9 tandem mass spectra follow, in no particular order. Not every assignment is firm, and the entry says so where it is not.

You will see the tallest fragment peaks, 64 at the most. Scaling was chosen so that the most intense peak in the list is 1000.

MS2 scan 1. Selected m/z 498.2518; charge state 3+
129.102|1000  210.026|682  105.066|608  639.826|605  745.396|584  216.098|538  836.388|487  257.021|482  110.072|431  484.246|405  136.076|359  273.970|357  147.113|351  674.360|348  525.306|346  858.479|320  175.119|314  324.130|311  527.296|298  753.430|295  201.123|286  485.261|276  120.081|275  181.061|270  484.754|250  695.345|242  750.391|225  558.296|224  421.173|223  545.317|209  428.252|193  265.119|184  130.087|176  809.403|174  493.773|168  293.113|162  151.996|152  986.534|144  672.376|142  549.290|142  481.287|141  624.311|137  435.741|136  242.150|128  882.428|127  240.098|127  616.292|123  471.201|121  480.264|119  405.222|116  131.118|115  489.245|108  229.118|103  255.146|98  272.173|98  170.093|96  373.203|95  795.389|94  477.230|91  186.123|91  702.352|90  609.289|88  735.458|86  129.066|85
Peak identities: y_1 +R (175.119) | y_7 (836.388) | b_2 +VE (229.118) | y_11-NH3²⁺ (624.311) | a_2 (201.123) | F immonium (120.081)
First choice: VEQATKPSFE[Carbamidomethyl]SGR (30%)
Observed mass: 1491.734 Da

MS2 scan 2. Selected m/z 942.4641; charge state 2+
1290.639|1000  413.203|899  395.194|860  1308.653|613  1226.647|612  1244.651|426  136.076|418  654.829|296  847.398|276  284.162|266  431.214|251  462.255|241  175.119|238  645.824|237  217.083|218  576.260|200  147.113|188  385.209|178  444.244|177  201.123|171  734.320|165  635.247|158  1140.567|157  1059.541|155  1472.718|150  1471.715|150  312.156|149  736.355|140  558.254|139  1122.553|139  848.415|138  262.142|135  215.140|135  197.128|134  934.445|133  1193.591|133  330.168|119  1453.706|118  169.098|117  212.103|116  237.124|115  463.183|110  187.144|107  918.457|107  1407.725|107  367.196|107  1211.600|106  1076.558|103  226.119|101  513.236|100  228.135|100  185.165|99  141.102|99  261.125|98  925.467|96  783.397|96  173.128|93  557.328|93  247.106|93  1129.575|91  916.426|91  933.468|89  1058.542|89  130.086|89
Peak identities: y_1 +K (147.113) | y_2 +D (262.142) | y_4 +SI (462.255) | y_10 (1140.567) | y_11 +A (1211.600) | y_12 +P (1308.653) | y_12²⁺ (654.829) | y_13 +Y (1471.715) | y_13²⁺ (736.355) | b_2 +TD (217.083) | b_3 +I (330.168) | b_4 +T[Dehydrated] (413.203) | b_5 +Y (576.260) | y_1-NH3 (130.086) | y_4-H2O (444.244) | y_5-H2O (557.328) | y_8-H2O (918.457) | y_10-CH4SO (1076.558) | y_10-H2O (1122.553) | y_11-H2O (1193.591) | y_12-CH4SO (1244.651) | y_12-H2O (1290.639) | y_12-H2O²⁺ (645.824) | y_13-CH4SO (1407.725) | y_13-H2O (1453.706) | b_3-H2O (312.156) | b_4-H2O (395.194) | b_5-H2O (558.254) | a_4 (385.209) | internal-PA-CO (141.102) | internal-PA (169.098) | internal-IS-CO (173.128) | internal-IT[Dehydrated] (197.128) | internal-IS (201.123) | internal-PAG (226.119) | internal-T[Dehydrated]Y (247.106) | internal-YP (261.125) | internal-PAGFM[Oxidation]D (635.247) | Y immonium (136.076) | y_13 isotope (1472.718)
First choice: TDIT[Dehydrated]YPAGFM[Oxidation]DVISIDK (70%) / TDITYPAGFM[Oxidation]DVISID[Dehydrated]K (5%) / TDITYPAGFM[Oxidation]DVIS[Dehydrated]IDK (5%)
Observed mass: 1882.914 Da

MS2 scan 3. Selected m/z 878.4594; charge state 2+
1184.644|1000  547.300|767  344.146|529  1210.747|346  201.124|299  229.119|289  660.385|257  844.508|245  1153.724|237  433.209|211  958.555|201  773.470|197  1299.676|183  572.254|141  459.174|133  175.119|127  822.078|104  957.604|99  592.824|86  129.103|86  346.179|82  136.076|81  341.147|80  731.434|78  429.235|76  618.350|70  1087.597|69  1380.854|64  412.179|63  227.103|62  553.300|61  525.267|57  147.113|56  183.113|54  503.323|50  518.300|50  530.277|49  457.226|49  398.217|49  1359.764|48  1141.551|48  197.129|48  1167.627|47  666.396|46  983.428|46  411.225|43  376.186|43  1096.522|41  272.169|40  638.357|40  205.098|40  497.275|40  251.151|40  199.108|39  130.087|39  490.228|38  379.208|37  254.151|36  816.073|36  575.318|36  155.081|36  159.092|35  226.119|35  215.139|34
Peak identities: y_1 +R (175.119) | y_3 +GF (379.208) | y_5 +PA (547.300) | y_6 +L (660.385) | y_7 +L (773.470) | y_8 +A (844.508) | y_9 +N (958.555) | y_10 +E (1087.597) | y_11 +P (1184.644) | y_11²⁺ (592.824) | y_12 +D (1299.676) | b_2 +LD (229.119) | b_3 +D (344.146) | b_4 +L (457.226) | b_5 +D (572.254) | b_9 (983.428) | b_10 +L (1096.522) | y_5-NH3 (530.277) | y_11-NH3 (1167.627) | a_2 (201.124) | a_4 (429.235) | internal-PE-CO (199.108) | internal-GF (205.098) | internal-PAG (226.119) | internal-PE (227.103) | internal-PEN (341.147) | internal-DDLD (459.174) | internal-PENAL (525.267)
First choice: LDDLDPENALLPAGFR (90%)
Mods: none | Observed mass: 1754.904 Da | Residues the ladder does not order: L1-D2, P12-A13, G14-F15

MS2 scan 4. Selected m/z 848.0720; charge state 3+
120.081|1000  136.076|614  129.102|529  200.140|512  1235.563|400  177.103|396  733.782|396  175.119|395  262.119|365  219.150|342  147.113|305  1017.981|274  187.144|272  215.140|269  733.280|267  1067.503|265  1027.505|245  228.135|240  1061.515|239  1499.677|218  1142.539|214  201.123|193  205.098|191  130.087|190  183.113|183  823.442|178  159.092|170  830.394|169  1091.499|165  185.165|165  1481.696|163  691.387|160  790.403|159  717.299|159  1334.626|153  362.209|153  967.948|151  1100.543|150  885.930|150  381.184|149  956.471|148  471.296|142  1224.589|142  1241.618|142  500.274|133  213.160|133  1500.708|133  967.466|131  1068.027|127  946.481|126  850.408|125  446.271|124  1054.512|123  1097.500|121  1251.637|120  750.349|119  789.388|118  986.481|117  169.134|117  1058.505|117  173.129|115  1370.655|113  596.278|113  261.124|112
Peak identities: y_1 +K (147.113) | y_8 (956.471) | y_9 +A (1027.505) | y_10 +D (1142.539) | y_11 +V (1241.618) | y_12 +E (1370.655) | y_13 +E (1499.677) | y_13²⁺ (750.349) | y_15²⁺ +TV (850.408) | y_16²⁺ +A (885.930) | y_17²⁺ +Y (967.466) | y_18²⁺ +T (1017.981) | y_19²⁺ +V (1067.503) | b_2 +GF (205.098) | b_3 +G (262.119) | y_1-H2O (129.102) | y_1-NH3 (130.087) | y_11-NH3 (1224.589) | y_13-H2O (1481.696) | y_19-H2O²⁺ (1058.505) | a_2 (177.103) | internal-VT-CO (173.129) | internal-VT-H2O (183.113) | internal-VT (201.123) | F immonium (120.081) | Y immonium (136.076)
First choice: GFGFVTYATVEEVDAAM[Oxidation]NARPH[Oxidation]K (40%) / GFGFVTYATVEEVDAAM[Oxidation]NARP[Oxidation]HK (30%)
Observed mass: 2541.194 Da

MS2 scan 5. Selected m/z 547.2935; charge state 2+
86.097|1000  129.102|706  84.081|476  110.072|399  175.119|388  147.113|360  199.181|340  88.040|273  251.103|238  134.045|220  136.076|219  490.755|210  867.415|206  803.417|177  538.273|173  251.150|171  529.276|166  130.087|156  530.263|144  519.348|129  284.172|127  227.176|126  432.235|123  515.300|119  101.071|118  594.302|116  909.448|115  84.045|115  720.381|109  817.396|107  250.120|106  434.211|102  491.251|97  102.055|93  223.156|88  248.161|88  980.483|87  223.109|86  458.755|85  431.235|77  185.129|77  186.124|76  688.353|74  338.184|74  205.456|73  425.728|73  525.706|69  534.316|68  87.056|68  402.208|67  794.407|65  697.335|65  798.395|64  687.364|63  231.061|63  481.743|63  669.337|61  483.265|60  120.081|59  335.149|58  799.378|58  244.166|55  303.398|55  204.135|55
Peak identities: y_1 +K (147.113) | y_2 +H (284.172) | y_4 +HI (534.316) | y_5 +E[Carbamidomethyl] (720.381) | y_6 +M[Oxidation] (867.415) | y_6²⁺ (434.211) | y_7²⁺ +L (490.755) | b_2 +IL (227.176) | b_5 +M[Oxidation]E[Carbamidomethyl]H (697.335) | y_1-H2O (129.102) | y_1-NH3 (130.087) | y_6-CH4SO (803.417) | y_7-CH4SO²⁺ (458.755) | y_7-H2O²⁺ (481.743) | a_2 (199.181) | a_5 (669.337) | prec-CH4SO²⁺ (515.300) | K-NH3 immonium (84.081) | L/I immonium (86.097) | H immonium (110.072)
First choice: ILM[Oxidation]E[Carbamidomethyl]HIHK (70%) / ILM[Oxidation]EH[Carbamidomethyl]IHK (5%)
Observed mass: 1092.572 Da

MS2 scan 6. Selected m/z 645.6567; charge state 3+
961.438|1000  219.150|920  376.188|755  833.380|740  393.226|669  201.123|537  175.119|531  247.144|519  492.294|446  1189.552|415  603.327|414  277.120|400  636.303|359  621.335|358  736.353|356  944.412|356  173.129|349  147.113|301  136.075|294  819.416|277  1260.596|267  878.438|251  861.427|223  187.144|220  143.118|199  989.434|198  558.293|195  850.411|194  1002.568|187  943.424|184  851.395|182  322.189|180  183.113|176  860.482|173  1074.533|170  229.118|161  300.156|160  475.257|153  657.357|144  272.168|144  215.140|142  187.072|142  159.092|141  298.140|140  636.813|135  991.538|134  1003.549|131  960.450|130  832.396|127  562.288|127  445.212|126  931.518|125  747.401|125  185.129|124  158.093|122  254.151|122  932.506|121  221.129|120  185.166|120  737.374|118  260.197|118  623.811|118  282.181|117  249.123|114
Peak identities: y_1 +R (175.119) | y_2 +F (322.189) | y_3 +A (393.226) | y_4 +V (492.294) | y_5 +E (621.335) | y_7 +N[Ammonia-loss]D (833.380) | y_8 +Q (961.438) | y_9 +L (1074.533) | y_10 +D (1189.552) | y_11 +A (1260.596) | b_2 +VF (247.144) | b_3 +E (376.188) | b_4 +V (475.257) | b_5 +S (562.288) | y_1-NH3 (158.093) | y_5-H2O (603.327) | y_8-H2O (943.424) | y_8-NH3 (944.412) | b_6-H2O (657.357) | a_2 (219.150) | internal-SL-CO (173.129) | internal-SL-H2O (183.113) | internal-LA (185.129) | internal-AD (187.072) | internal-SL (201.123) | internal-EV (229.118) | internal-FE-CO (249.123) | internal-FE (277.120) | internal-LAD (300.156)
First choice: VFEVSLADLQN[Ammonia-loss]DEVAFR (40%) / VFEVSLADLQ[Ammonia-loss]NDEVAFR (35%)
Observed mass: 1933.948 Da

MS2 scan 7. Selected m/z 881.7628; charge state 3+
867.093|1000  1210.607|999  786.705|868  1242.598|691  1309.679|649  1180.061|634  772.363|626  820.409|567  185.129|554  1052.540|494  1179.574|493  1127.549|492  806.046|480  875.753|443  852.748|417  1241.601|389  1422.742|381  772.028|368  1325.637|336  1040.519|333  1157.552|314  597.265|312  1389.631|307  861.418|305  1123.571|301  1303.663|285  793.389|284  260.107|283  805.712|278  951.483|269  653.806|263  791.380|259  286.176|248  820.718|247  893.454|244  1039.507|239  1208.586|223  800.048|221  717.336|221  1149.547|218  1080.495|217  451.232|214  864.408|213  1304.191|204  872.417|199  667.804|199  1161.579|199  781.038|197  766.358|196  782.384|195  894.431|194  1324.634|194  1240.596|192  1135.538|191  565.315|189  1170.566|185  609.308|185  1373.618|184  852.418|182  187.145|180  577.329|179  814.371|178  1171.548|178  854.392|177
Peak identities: y_5 (577.329) | y_9 (951.483) | y_10 +T (1052.540) | y_11 +A (1123.571) | y_12 +S (1210.607) | y_13 +V (1309.679) | y_14 +L (1422.742) | y_20²⁺ (1080.495) | y_22²⁺ +PT (1179.574) | y_22³⁺ (786.705) | b_2 +LA (185.129) | b_3 +T (286.176) | b_12²⁺ (667.804) | b_13²⁺ +V (717.336) | y_22-H2O²⁺ (1170.566) | prec-H2O³⁺ (875.753)
First choice: LATPTYGDLNHLVSATMSGVTTSLR with a calcium ion in place of two protons (+37.947 Da) (unlocalised) (40%)
Observed mass: 2642.267 Da

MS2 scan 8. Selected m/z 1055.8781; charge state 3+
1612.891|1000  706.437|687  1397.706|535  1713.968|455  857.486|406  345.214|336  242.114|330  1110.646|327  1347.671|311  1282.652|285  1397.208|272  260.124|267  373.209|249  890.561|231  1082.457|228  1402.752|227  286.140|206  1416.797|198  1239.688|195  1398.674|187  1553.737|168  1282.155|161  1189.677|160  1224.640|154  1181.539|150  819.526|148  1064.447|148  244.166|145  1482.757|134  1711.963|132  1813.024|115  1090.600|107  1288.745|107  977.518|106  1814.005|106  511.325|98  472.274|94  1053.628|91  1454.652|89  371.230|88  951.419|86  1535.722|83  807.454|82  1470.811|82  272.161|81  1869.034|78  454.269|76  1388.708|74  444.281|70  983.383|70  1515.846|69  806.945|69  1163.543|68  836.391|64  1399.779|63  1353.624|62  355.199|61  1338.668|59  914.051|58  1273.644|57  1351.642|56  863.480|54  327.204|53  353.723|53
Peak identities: y_6 (706.437) | y_6²⁺ (353.723) | y_7 +L (819.526) | y_8 +A (890.561) | y_9 +Y (1053.628) | y_10 +G (1110.646) | y_11 +E (1239.688) | y_12 +Y (1402.752) | y_13 +I (1515.846) | y_14 +P (1612.891) | y_14²⁺ (806.945) | y_15 +V (1711.963) | y_16 +T (1813.024) | y_23²⁺ (1224.640) | y_24²⁺ +D (1282.155) | y_26²⁺ +VM (1397.208) | b_3 +TTG (260.124) | b_4 +I (373.209) | b_5 +V (472.274) | b_14 (1353.624) | b_15 +T (1454.652) | b_16 +V (1553.737) | b_26²⁺ (1347.671) | y_6-NH3²⁺ (345.214) | y_24-NH3²⁺ (1273.644) | y_26-NH3²⁺ (1388.708) | b_3-H2O (242.114) | b_4-H2O (355.199) | b_5-H2O (454.269) | b_16-H2O (1535.722) | a_5 (444.281) | internal-TGI (272.161) | internal-TGIV (371.230) | y_14²⁺ isotope (807.454) | y_24²⁺ isotope (1282.652) | y_26²⁺ isotope (1397.706)
First choice: TTGIVMDSGD[Dehydrated]GVTHTVPIYEGYALPHAILR (35%) / TTGIVMDSGDGVT[Dehydrated]HTVPIYEGYALPHAILR (25%) / TTGIVMDS[Dehydrated]GDGVTHTVPIYEGYALPHAILR (15%) / TTGIVMDSGDGVTHT[Dehydrated]VPIYEGYALPHAILR (5%)
Observed mass: 3164.612 Da

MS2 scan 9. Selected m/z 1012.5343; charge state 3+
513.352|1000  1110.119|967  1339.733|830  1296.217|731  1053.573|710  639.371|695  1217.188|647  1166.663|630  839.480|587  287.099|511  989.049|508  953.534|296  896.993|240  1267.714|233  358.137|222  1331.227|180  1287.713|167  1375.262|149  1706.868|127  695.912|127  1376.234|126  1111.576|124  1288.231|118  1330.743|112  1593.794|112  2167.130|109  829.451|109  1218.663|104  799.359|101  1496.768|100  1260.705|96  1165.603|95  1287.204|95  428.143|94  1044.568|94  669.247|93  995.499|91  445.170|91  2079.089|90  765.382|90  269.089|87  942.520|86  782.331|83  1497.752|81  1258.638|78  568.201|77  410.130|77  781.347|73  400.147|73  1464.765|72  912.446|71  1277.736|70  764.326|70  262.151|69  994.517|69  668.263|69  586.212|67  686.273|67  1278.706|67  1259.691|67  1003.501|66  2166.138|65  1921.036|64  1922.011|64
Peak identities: y_4 (513.352) | y_11 (1277.736) | y_11²⁺ (639.371) | y_12²⁺ +L (695.912) | y_14²⁺ +C[Propionamide]I (839.480) | y_15²⁺ +D (896.993) | y_16²⁺ +L (953.534) | y_17²⁺ +A (989.049) | y_18²⁺ +E (1053.573) | y_19²⁺ +L (1110.119) | y_20²⁺ +L (1166.663) | y_21²⁺ +T (1217.188) | y_22²⁺ +T (1267.714) | y_23²⁺ +G (1296.217) | y_24²⁺ +S (1339.733) | y_25²⁺ +A (1375.262) | b_3 +DGN (287.099) | b_4 +A (358.137) | b_5 +S (445.170) | y_11-NH3 (1260.705) | y_18-H2O²⁺ (1044.568) | y_23-H2O²⁺ (1287.204) | y_23-NH3²⁺ (1287.713) | y_24-H2O²⁺ (1330.743) | y_24-NH3²⁺ (1331.227) | b_3-H2O (269.089) | b_5-NH3 (428.143) | b_7-NH3 (586.212) | b_8-H2O (686.273) | b_9-H2O (799.359) | b_10-H2O (912.446)
First choice: DGNASGTTLLEALDC[Propionamide]ILPPTRPTDKPLR (75%)
Observed mass: 3034.581 Da

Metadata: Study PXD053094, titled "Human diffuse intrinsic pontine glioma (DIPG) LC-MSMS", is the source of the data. The sample originates from Homo sapiens. The study examines how H3.3K27M oncohistones drive CREB5/ID1 expression to sustain stem-like states in diffuse intrinsic pontine glioma cells, and how CREB5 cooperates with BRG1. Flag-tag immunoprecipitation coupled with mass spectrometry was used to identify interaction partners of a Flag-tagged bait, compared with an empty-vector control. Whole-cell lysates of DIPG cells immunoprecipitated with anti-Flag affinity gel, eluates run on SDS-PAGE, Coomassie-stained bands excised, in-gel digested and analysed by LC-MS/MS on a Q Exactive HF; database search against human UniProt at 1% FDR. Recorded for this sample: material: anti-Flag immunoprecipitate from whole-cell lysate; extract: Flag affinity pull-down, SDS-PAGE gel bands. The digestion used trypsin. For these measurements the instrument was Q Exactive HF and fragmentation was done by HCD.